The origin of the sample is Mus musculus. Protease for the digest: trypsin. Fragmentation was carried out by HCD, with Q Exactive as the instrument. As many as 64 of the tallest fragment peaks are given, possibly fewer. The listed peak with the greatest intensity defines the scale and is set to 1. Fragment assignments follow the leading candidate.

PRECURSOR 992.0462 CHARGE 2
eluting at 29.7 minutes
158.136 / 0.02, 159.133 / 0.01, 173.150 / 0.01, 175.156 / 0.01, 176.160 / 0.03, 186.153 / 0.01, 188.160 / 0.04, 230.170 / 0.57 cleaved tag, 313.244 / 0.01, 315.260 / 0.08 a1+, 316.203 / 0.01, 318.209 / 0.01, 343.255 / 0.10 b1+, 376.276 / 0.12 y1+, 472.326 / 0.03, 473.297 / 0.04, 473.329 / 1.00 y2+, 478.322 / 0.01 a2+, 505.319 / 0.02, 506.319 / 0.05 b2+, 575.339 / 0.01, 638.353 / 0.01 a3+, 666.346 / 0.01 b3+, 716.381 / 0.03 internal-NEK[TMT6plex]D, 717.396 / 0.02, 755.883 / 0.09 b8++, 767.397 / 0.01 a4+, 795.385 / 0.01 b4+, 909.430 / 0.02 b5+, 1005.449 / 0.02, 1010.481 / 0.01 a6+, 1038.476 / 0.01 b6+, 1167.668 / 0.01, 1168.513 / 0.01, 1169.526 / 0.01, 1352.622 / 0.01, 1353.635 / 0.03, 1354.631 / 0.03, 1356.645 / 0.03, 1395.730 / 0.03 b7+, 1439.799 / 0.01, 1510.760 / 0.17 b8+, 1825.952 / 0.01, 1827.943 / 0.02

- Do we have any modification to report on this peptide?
  Yes, it bears a TMT 6/10/11-plex tag on the N-terminus, carbamidomethylation on C3, a TMT 6/10/11-plex tag on K7 and a TMT 6/10/11-plex tag on K10.

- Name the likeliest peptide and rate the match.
  - [TMT6plex]-LYC[Carbamidomethyl]ENEK[TMT6plex]DPK[TMT6plex] [0.99]